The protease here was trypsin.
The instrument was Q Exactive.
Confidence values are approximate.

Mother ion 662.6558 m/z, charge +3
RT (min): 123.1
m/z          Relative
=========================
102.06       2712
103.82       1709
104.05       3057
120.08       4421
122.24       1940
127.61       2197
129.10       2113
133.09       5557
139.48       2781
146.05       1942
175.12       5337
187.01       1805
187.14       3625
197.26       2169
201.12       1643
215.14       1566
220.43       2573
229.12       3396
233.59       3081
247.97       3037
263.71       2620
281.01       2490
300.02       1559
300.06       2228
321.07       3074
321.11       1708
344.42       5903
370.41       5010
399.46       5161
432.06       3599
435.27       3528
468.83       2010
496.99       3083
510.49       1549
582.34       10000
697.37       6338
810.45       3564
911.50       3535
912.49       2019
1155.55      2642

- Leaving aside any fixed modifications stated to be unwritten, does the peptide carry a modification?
  Modifications to report: none.

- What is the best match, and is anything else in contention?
  IDMQETIDETLDFFLR, 99%

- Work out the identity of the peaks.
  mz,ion
582.34,y4
697.37,y5
175.12,y1
120.08,Imm-F
810.45,y6
911.50,y7
435.27,y3
229.12,b2
104.05,Imm-M
102.06,Imm-E
201.12,a2

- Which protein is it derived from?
  Bifunctional polymyxin resistance protein ArnA (arnA, Q8XDZ3, Escherichia coli), residues 636 to 651.

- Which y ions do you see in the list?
  y1, y3, y4, y5, y6 and y7.

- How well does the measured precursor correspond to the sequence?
  The calculated m/z comes out at 662.6557, for an error of +0.2 ppm.